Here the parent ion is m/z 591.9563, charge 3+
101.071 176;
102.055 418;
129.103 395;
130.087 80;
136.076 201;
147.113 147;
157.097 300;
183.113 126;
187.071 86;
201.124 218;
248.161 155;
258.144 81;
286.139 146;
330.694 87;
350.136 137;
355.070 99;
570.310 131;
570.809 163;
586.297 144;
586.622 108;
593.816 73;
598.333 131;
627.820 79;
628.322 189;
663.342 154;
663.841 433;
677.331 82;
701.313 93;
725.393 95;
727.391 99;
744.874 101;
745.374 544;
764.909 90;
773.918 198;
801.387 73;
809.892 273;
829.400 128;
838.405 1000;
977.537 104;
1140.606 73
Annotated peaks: Imm-Q = 101.071, Imm-E = 102.055, a2 = 129.103, y1-NH3 = 130.087, Imm-Y = 136.076, y1 = 147.113, b2 = 157.097, y2 = 248.161, a3 = 258.144, b3 = 286.139, GEY internal = 350.136, y10++ = 570.310, y10++ isotope = 570.809, y11++ = 627.820, y12++ = 663.342, y13++ = 744.874, y15-NH3++ = 829.400
Likeliest peptide: VGEYADYGSQKAKETK
Match probability: 90%
Elemental formula: C77H120N20O28
Precursor error: -6.2 ppm
Explained intensity: 40%
Bonds covered: 7 of 15

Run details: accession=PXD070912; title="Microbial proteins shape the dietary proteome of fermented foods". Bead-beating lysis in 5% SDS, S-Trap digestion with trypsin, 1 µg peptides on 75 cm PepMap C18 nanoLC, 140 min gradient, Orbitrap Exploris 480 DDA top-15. Conditions of this sample: material: tempeh; extract: SDS lysate, S-Trap tryptic peptides. Protease used: trypsin. Acquisition: HCD on Orbitrap Exploris 480.